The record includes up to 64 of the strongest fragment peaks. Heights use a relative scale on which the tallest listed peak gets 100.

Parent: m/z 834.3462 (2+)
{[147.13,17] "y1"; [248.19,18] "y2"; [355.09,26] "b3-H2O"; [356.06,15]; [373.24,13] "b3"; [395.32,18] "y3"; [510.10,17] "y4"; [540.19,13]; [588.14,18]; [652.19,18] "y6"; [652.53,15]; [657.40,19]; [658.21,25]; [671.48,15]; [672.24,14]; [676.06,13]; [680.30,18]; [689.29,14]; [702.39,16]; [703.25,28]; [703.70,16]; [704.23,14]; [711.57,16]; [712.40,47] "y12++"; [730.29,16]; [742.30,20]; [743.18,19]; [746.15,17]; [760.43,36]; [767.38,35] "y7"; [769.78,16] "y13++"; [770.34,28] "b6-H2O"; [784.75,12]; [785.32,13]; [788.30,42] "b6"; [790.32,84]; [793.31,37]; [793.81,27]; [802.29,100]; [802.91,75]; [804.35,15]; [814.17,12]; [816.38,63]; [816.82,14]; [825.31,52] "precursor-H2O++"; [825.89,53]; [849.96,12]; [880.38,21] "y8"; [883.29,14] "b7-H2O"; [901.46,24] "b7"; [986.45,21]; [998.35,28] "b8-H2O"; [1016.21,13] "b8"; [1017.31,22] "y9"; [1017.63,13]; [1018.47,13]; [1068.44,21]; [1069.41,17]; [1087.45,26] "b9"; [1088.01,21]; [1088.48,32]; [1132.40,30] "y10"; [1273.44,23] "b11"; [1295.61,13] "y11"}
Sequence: EDQYDHLDAADM[Oxidation]TK
How sure: near certain
Other contenders: -
Chemical formula: C68H102N18O29S
Theoretical neutral mass: 1666.6781 Da
Bond coverage: 13 of 13
Organism: Homo sapiens
Observed mass: 1666.678 Da
Residues the ladder does not order: none

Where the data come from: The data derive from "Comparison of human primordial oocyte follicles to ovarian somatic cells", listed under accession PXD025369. Sample origin: Homo sapiens. Sample details: clinical group: ovarian surgery patients. Proteins were proteolysed with trypsin. Recorded with HCD fragmentation (instrument: Orbitrap Eclipse). Expect fragment mass errors of up to 0.5 m/z.